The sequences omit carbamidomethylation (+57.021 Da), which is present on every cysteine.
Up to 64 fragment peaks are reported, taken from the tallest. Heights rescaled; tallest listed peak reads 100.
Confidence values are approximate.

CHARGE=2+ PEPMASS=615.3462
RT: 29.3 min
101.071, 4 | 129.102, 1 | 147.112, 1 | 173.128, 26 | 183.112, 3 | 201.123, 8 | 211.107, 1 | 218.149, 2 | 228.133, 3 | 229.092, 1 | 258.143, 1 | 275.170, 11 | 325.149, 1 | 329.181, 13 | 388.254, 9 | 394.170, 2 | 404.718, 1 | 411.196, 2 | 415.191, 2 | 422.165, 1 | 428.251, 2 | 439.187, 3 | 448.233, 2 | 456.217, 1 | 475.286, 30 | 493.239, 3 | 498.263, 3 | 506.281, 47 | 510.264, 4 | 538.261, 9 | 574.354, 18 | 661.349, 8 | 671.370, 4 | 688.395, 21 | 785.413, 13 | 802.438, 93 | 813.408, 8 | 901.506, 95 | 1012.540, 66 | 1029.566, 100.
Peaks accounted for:
  147.112 y1 +K
  218.149 y2 +A
  275.170 y3 +G
  388.254 y4 +L
  475.286 y5 +S
  574.354 y6 +V
  688.395 y7 +N
  802.438 y8 +N
  901.506 y9 +V
  1029.566 y10 +Q
  201.123 b2 +TV
  329.181 b3 +Q
  428.251 b4 +V
  1012.540 b10
  129.102 y1-H2O
  258.143 y3-NH3
  671.370 y7-NH3
  785.413 y8-NH3
  506.281 y10-H2O++
  183.112 b2-H2O
  173.128 a2
  228.133 internal VQ
  229.092 internal NN
  415.191 internal NNVS
  456.217 internal QVNN
  101.071 immonium Q
First choice: TVQVNNVSLGAK
Probability correct: 99%
Modified residues: none
Elemental formula: C52H92N16O18
Precursor error: +0.2 ppm
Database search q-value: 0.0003

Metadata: The sample originates from Solanum tuberosum. The study examines how the potato immune regulator StBPA1 controls pattern-recognition receptor signalling and resistance to bacterial wilt and late blight. This run is an in vitro kinase assay in which recombinant GST-StBPA was incubated with the MBP-StBAK1 kinase domain, and phosphorylation sites on StBPA were mapped by LC-MS/MS. Sample conditions: material: recombinant protein (GST-StBPA) in vitro kinase reaction; treatment: MBP-StBAK1 kinase domain. Proteins were proteolysed with trypsin. Mass spectrometer used: Q Exactive.